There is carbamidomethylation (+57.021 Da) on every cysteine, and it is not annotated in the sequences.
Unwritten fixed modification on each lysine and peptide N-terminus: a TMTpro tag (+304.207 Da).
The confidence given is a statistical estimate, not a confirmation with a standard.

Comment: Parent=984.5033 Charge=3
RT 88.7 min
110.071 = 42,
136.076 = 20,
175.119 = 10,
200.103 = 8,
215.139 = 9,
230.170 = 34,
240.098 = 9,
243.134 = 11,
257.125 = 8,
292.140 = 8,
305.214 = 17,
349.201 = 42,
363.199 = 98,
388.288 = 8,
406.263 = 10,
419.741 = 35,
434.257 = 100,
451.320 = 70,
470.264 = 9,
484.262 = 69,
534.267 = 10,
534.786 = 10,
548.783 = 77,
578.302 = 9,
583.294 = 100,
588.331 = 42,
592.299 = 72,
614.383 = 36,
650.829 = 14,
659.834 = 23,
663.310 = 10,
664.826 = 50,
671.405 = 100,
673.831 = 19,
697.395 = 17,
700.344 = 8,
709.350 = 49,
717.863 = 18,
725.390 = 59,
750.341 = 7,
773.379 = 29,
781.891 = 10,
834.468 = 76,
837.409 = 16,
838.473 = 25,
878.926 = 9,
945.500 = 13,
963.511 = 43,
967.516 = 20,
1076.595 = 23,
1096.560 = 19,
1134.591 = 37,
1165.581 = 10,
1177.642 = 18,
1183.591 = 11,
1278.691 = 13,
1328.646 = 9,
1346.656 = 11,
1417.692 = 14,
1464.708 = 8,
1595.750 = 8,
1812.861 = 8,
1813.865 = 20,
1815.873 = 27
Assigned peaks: 451.320: y1 +K, 614.383: y2 +Y, 671.405: y3 +G, 834.468: y4 +Y, 963.511: y5 +E, 1076.595: y6 +L, 1177.642: y7 +T, 1278.691: y8 +T, 434.257: b1 +E, 588.331: b3 +PG, 725.390: b4 +H, 363.199: b4^2, 838.473: b5 +L, 419.741: b5^2, 967.516: b6 +E, 484.262: b6^2, 1096.560: b7 +E, 548.783: b7^2, 1183.591: b8 +S, 592.299: b8^2, 1346.656: b9 +Y, 673.831: b9^2, 1417.692: b10 +A, 709.350: b10^2, 773.379: b11^2 +Q, 837.409: b12^2 +Q, 945.500: y5-H2O, 1165.581: b8-H2O, 583.294: b8-H2O^2, 1328.646: b9-H2O, 664.826: b9-H2O^2, 700.344: b10-H2O^2, 878.926: b13-H2O^2, 406.263: a1, 697.395: a4, 200.103: internal-AQ, 215.139: internal-TL, 243.134: internal-LE, 257.125: internal-QQ, 292.140: internal-PGH, 534.267: internal-PGHLE, 663.310: internal-PGHLEE, 110.071: Imm-H, 136.076: Imm-Y, 305.214: cleaved tag
Possible sequences: {"EPGHLEESYAQQTTLEYGYK": "99%"}
Mods: only the fixed ones | Bonds covered: 18 of 19 | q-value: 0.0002 | Protein match: Titin (TTN, Q8WZ42) | Species: Homo sapiens

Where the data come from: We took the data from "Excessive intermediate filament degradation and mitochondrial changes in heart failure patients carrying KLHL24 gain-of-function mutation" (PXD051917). Sample origin: Homo sapiens. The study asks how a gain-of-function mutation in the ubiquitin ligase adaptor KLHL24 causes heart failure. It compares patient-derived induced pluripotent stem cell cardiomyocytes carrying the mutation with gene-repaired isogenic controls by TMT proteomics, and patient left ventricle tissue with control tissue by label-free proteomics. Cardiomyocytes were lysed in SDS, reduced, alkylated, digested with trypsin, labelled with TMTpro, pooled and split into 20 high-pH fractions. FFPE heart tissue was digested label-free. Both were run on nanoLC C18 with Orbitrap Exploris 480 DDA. Protein cleavage by trypsin. For these measurements the instrument was Orbitrap Exploris 480 and fragmentation was done by HCD.